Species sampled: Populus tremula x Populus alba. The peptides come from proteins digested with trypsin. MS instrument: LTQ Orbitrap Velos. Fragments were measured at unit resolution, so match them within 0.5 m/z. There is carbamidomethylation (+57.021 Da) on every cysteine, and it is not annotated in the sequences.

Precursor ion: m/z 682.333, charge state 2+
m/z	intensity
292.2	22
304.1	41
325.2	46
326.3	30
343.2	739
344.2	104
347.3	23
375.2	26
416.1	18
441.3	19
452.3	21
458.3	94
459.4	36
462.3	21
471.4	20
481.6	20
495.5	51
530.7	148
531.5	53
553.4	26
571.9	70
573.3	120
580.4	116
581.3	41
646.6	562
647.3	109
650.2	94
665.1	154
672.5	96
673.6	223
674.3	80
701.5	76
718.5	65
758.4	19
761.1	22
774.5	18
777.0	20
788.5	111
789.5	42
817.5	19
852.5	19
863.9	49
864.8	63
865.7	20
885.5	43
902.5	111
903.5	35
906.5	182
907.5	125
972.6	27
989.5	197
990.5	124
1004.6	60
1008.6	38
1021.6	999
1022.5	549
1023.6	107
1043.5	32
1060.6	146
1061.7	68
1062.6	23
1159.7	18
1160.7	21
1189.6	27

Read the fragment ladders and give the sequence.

The precursor, m/z 682.333 with charge state 2+, has neutral mass 1362.651 Da.

y-ion series, C-terminus onward, starting at 19.018 (water plus a proton):
y? 343.2: +324.2 = a gap, not read here
y? 458.3: +115.1 = D
y? 573.3: +115.0 = D
y? 701.5: +128.2 = K/Q
y? 788.5: +87.0 = S
y? 902.5: +114.0 = N
y? 989.5: +87.0 = S
y? 1060.6: +71.1 = A
y? 1159.7: +99.1 = V
Subtract the last y ion from the whole peptide (MH+): 204.0 = a mass that would fit F + G, or G + M(+15.99)

Stepping through the b ions from the N-terminus, beginning from a proton (1.007):
b? 304.1: +303.1 = a mass that would fit F + R, or M(+15.99) + R
b? 375.2: +71.1 = A
b? 462.3: +87.1 = S
b? 906.5: +444.2 = a gap, not read here
b? 1021.6: +115.1 = D
b? 1189.6: +168.0 = a mass that would fit A + P
From the last b ion up to MH+ less water: 156.0 = R

These steps get as far as (204.0 Da)VASNS(K/Q)DD(168.0 Da)R, leaving the gaps open.

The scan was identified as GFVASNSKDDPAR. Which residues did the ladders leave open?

GF accounts for the 204.0 gap (calc. 204.090).
PA accounts for the 168.0 gap (calc. 168.090).
Total: 1362.653 Da calculated, 1362.651 Da from the precursor.

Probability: 99%
Assigned peaks: {"b10": 1021.6, "y3": 343.2, "b10 13C": 1022.5, "parent-18(2+)": 673.6, "y9": 989.5, "b9": 906.5, "y10(2+)": 530.7, "y10": 1060.6, "b9 13C": 907.5, "y9 13C": 990.5, "y5": 573.3, "y11(2+)": 580.4, "y8": 902.5, "y7": 788.5, "y4": 458.3, "y6": 701.5, "y10 13C": 1061.7, "b10-17": 1004.6, "y9(2+)": 495.5, "y3-18": 325.2, "y8-17": 885.5, "y7 13C": 789.5, "b3": 304.1, "y4 13C": 459.4, "y8 13C": 903.5, "y10-17": 1043.5, "b12": 1189.6, "y9-17": 972.6, "b4": 375.2, "a4": 347.3, "b5": 462.3, "y4-17": 441.3, "b8-17": 774.5, "y11": 1159.7}